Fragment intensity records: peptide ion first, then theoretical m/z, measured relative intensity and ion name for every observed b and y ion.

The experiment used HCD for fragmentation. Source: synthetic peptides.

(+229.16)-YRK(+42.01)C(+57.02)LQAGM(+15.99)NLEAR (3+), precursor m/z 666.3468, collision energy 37
877.420 / 60 = y8; 755.379 / 70 = b10 2+; 698.357 / 30 = b9 2+; 624.840 / 260 = b8 2+; 602.326 / 140 = y5; 596.329 / 90 = b7 2+; 560.810 / 330 = b6 2+; 549.335 / 120 = b2; 496.781 / 90 = b5 2+; 488.283 / 70 = y4
440.239 / 100 = b4 2+; 393.234 / 20 = b1; 375.199 / 80 = y3; 360.224 / 130 = b3 2+; 275.171 / 60 = b2 2+; 246.156 / 999 = y2; 175.119 / 500 = y1

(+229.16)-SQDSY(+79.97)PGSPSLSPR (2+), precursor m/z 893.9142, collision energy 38
1612.709 / 60 = b13; 1342.568 / 50 = y12; 1227.541 / 200 = y11; 1140.509 / 30 = y10; 1131.456 / 50 = b8; 1044.424 / 50 = b7; 897.479 / 450 = y9; 890.349 / 280 = b5; 800.426 / 50 = y8; 743.405 / 100 = y7
656.373 / 430 = y6; 647.320 / 290 = b4; 560.288 / 999 = b3; 559.320 / 80 = y5; 472.288 / 120 = y4; 445.261 / 220 = b2; 359.204 / 360 = y3; 317.202 / 360 = b1; 272.172 / 599 = y2; 175.119 / 250 = y1

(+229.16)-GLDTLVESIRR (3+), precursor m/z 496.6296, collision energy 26
729.434 / 599 = b5; 660.379 / 200 = y5; 657.385 / 599 = b10 2+; 616.350 / 400 = b4; 515.303 / 599 = b3; 487.293 / 999 = y8 2+; 266.172 / 400 = y4 2+; 175.119 / 400 = y1

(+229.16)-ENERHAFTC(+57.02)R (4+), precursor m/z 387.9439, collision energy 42
791.362 / 40 = y6; 758.399 / 190 = b4; 654.303 / 100 = y5; 602.298 / 410 = b3; 583.266 / 230 = y4; 483.751 / 70 = b6 2+; 473.256 / 300 = b2; 448.233 / 230 = b5 2+; 436.197 / 729 = y3; 379.703 / 999 = b4 2+
359.213 / 350 = b1; 335.150 / 490 = y2; 299.158 / 50 = b5 3+; 175.119 / 679 = y1

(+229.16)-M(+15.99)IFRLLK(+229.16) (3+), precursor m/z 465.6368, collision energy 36
637.358 / 40 = b3; 602.444 / 579 = y3; 509.852 / 320 = y6 2+; 490.290 / 190 = b2; 489.360 / 839 = y2; 453.310 / 120 = y5 2+; 397.233 / 90 = b4 2+; 379.776 / 50 = y4 2+; 377.206 / 130 = b1; 376.276 / 999 = y1
301.726 / 10 = y3 2+; 245.184 / 40 = y2 2+

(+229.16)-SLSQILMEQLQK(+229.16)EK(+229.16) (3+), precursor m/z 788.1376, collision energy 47
1360.820 / 20 = y7; 1259.687 / 30 = b9; 1131.628 / 50 = b8; 1103.719 / 30 = y5; 1002.586 / 80 = b7; 990.635 / 30 = y4; 871.545 / 290 = b6; 862.576 / 60 = y3; 758.461 / 490 = b5; 746.434 / 20 = y8 2+
645.377 / 999 = b4; 552.363 / 20 = y5 2+; 517.318 / 410 = b3; 505.318 / 240 = y2; 495.821 / 20 = y4 2+; 431.792 / 20 = y3 2+; 430.286 / 350 = b2; 376.276 / 480 = y1; 317.202 / 629 = b1

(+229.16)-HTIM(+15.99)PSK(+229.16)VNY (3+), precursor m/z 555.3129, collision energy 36
1083.571 / 20 = y7; 936.535 / 809 = y6; 839.482 / 180 = y5; 752.450 / 190 = y4; 728.396 / 210 = b4; 684.907 / 30 = b8 2+; 635.373 / 110 = b7 2+; 581.361 / 669 = b3; 468.771 / 70 = y6 2+; 468.277 / 999 = b2
456.744 / 10 = b6 2+; 420.245 / 30 = y5 2+; 367.229 / 370 = b1; 364.702 / 400 = b4 2+; 296.124 / 50 = y2; 291.184 / 270 = b3 2+; 234.642 / 190 = b2 2+; 184.118 / 20 = b1 2+; 182.081 / 80 = y1